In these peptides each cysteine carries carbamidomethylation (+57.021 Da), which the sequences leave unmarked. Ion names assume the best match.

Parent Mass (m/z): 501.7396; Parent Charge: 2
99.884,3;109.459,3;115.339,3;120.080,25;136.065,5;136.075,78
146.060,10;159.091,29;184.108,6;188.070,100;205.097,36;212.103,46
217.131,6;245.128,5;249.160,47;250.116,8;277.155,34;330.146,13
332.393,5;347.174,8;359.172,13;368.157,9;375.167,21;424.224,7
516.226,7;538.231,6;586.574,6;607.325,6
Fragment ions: [(205.10, "y1"), (368.16, "y2"), (277.16, "b2"), (424.22, "b3"), (249.16, "a2"), (184.11, "int(PN-28)"), (212.10, "int(PN)"), (245.13, "int(FP)"), (359.17, "int(FPN)"), (375.17, "int(PNY)"), (120.08, "immonium F"), (136.08, "immonium Y"), (159.09, "immonium W")]
Top hit: YLFPNYW
Reliability: 0.98
Modified residues: none; Elemental formula: C53H63N9O11; Explained intensity: 66%; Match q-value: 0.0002; Species: Saccharomyces cerevisiae; Measured neutral mass: 1001.465 Da; Order taken from the database: Y1-L2, P4-N5

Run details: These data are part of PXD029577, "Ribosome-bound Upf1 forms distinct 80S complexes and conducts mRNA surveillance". The sample originates from Saccharomyces cerevisiae. The study asks when and how the nonsense-mediated mRNA decay factors Upf1, Upf2 and Upf3 associate with ribosomes in yeast. FLAG-tagged wild-type and mutant Upf proteins were immunopurified with their bound ribosomes, and the input and immunopurified ribosome fractions were analysed by mass spectrometry. Biological triplicates of each strain were measured in technical triplicate. The sample: method: Orbitrap Fusion Lumos, C-terminal FLAG tag dataset. The proteins had been digested by trypsin.